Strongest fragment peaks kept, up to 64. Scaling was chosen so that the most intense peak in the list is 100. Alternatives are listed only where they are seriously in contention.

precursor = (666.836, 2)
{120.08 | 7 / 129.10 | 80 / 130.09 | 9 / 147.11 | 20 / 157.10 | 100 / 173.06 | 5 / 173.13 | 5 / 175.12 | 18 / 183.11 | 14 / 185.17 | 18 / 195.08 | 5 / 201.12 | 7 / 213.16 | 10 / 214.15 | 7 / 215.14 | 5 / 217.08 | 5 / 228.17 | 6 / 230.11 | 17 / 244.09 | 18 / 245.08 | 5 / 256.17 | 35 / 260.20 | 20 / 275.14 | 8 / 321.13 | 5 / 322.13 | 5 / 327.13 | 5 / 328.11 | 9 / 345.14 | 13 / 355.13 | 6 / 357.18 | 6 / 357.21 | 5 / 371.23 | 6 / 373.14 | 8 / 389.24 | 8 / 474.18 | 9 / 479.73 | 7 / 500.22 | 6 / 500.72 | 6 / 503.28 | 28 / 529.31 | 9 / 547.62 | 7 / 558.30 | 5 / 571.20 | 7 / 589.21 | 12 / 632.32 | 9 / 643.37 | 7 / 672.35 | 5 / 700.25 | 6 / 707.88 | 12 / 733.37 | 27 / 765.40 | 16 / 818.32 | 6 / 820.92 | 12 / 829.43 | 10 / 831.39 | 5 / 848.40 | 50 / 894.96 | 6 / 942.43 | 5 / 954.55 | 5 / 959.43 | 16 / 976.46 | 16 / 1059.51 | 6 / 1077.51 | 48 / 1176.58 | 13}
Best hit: [+43.0058]-LVTQDTENELK
Match confidence: very high
Modifications: carbamylation on the N-terminus
Calculated monoisotopic mass: 1331.6569 Da
Explained intensity: 70%
Neutral mass: 1331.657 Da
Order not shown by the fragments: none
Annotated peaks: b1 (157.10), a1 (129.10), y7 (848.40), y9 (1077.51), b2 (256.17), y4 (503.28), y6 (733.37), y1 (147.11), y2 (260.20), int(QD) (244.09), int(TQ) (230.11), y8-17 (959.43), y8 (976.46), int(VT-18) (183.11), int(TQD) (345.14), y10 (1176.58), y5 (632.32), int(QDTE) (474.18), y1-17 (130.09), int(ENE) (373.14), y3 (389.24), int(VT) (201.12), y8-18^2 (479.73), y3-18 (371.23), a2 (228.17), int(NEL) (357.18), int(ENE-18) (355.13), int(TQD-18) (327.13), int(DT) (217.08), b3 (357.21), int(VT-28) (173.13)

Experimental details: Species sampled: Homo sapiens. Recorded for this sample: clinical group: histologically normal; time: adult; material: monocytes; extract: basic reversed-phase peptide fractionation; method: basic reversed-phase fractionation, LTQ Orbitrap Elite; fraction: 15. The enzyme used for digestion was trypsin. The fragmentation method was HCD.